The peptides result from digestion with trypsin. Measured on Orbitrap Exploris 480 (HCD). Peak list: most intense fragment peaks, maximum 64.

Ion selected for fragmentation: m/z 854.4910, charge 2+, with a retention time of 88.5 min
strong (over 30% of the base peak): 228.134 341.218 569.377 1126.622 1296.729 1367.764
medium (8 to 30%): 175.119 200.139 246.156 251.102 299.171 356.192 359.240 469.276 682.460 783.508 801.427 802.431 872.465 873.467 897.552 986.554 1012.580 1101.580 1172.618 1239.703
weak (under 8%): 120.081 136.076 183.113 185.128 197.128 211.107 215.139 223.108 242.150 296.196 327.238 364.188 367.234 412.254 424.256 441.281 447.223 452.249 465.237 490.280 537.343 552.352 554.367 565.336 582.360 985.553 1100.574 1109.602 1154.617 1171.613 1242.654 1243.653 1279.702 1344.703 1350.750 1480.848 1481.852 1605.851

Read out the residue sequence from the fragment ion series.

Since the precursor at m/z 854.4910 has charge 2+, its neutral mass is 1706.967 Da.

The y ladder begins at 19.018 (water plus a proton) and is read from the C-terminus:
y1 175.119: +156.101 = R
y2 246.156: +71.037 = A
y3 359.240: +113.084 = L/I
y5 569.377: +210.137 = tentatively L/I + P, order unknown
y6 682.460: +113.083 = L/I
y7 783.508: +101.048 = T
y8 897.552: +114.044 = N
y9 1012.580: +115.028 = D
y10 1126.622: +114.042 = N
y11 1239.703: +113.081 = L/I
y12 1296.729: +57.026 = G
y13 1367.764: +71.035 = A
y14 1480.848: +113.084 = L/I
Last y ion to MH+: 227.13 = tentatively A + R, or L/I + N, or Q + V, order unknown

The b series goes from the N-terminus, and its starting value is a proton (1.007):
b2 228.134: +227.127 = tentatively A + R, or L/I + N, or Q + V, order unknown
b3 341.218: +113.084 = L/I
b4 412.254: +71.036 = A
b5 469.276: +57.022 = G
b6 582.360: +113.084 = L/I

So far the sequence reads [227.127 Da]LAGLNDNTL[210.137 Da]LAR, with masses in place of the unread parts. L stands for leucine or isoleucine, which have the same mass.

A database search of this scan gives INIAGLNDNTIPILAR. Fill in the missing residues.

227.127: IN, 227.127 by calculation
210.137: PI, 210.137 by calculation
Whole peptide: calculated 1706.968 Da, measured 1706.967.

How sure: firm, 99%
Peak identities: 175.12 (y1); 185.13 (internal IA); 197.13 (internal TI-H2O); 200.14 (a2); 211.11 (b2-NH3); 215.14 (internal TI); 228.13 (b2); 242.15 (internal IAG); 246.16 (y2); 299.17 (internal NIA); 341.22 (b3); 356.19 (internal NIAG); 359.24 (y3); 412.25 (b4); 441.28 (a5); 452.25 (b5-NH3); 469.28 (b5); 552.35 (y5-NH3); 554.37 (a6); 565.34 (b6-NH3); 569.38 (y5); 582.36 (b6); 682.46 (y6); 783.51 (y7); 897.55 (y8); 1012.58 (y9); 1109.60 (y10-NH3); 1126.62 (y10); 1239.70 (y11); 1279.70 (y12-NH3); 1296.73 (y12); 1367.76 (y13); 1480.85 (y14); 1481.85 (y14 M+1)
Probably mixed in: SYLTAADLAPVDAMIR (2+), giving 251.10 (b2); 364.19 (b3); 465.24 (b4); 490.28 (y4); 801.43 (y7); 872.47 (y8); 985.55 (y9); 1100.57 (y10); 1171.61 (y11); 1242.65 (y12)